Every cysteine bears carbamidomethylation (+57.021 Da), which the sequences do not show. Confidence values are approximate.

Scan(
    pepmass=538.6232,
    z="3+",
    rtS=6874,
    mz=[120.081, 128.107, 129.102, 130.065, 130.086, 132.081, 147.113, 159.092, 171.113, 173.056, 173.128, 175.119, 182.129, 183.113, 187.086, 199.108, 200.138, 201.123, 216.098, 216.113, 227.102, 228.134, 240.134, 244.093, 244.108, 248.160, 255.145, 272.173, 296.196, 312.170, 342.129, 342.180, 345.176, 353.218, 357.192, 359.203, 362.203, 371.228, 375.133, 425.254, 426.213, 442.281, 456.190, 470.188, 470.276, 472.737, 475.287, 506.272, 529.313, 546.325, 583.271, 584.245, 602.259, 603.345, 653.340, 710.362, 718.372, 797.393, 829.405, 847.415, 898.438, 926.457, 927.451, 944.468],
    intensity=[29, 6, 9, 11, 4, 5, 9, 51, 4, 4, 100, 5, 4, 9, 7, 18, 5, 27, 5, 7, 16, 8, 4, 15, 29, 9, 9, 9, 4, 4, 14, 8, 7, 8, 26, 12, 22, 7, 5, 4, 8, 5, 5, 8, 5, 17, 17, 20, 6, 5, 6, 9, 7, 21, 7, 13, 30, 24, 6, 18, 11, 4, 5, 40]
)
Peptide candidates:
  SIIGWLPEDGAINTK: 99%
PTMs: none
Elemental formula: C73H116N18O23
Theoretical neutral mass: 1612.8461 Da
Cleavages seen: 11 of 14
Protein: phosphoenolpyruvate carboxykinase (GTP) (pck2, A0A8C4DW15)
Organism: Dicentrarchus labrax
Stretches of unproven order: S1-I2, I3-G4, W5-L6
Assigned peaks:
ion	m/z
a2	173.128
imm(W)	159.092
y9	944.468
y7	718.372
internal GW	244.108
b2	201.123
internal IGW	357.192
y3	362.203
y6	603.345
y8	847.415
internal PE-CO	199.108
y9^2+	472.737
y4	475.287
internal PE	227.102
internal DGA	244.093
internal PED	342.129
y1-H2O	129.102
b2-H2O	183.113
y2	248.160
y1	147.113
internal PEDGA	470.188
b4-H2O	353.218
internal IN	228.134
y3-NH3	345.176
b4	371.228
internal GW-CO	216.113
y8-H2O	829.405
internal PEDGAI	583.271
y5	546.325
internal IIGW	470.276
internal NT	216.098
internal IN-CO	200.138
y1-NH3	130.086
internal IG	171.113
y9-H2O	926.457
b3-H2O	296.196
internal DG	173.056

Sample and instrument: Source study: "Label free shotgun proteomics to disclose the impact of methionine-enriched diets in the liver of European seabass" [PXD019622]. Source species: Dicentrarchus labrax. Recorded for this sample: material: liver; time: 85 days of feeding. The digestion used trypsin. Instrument used: Q Exactive.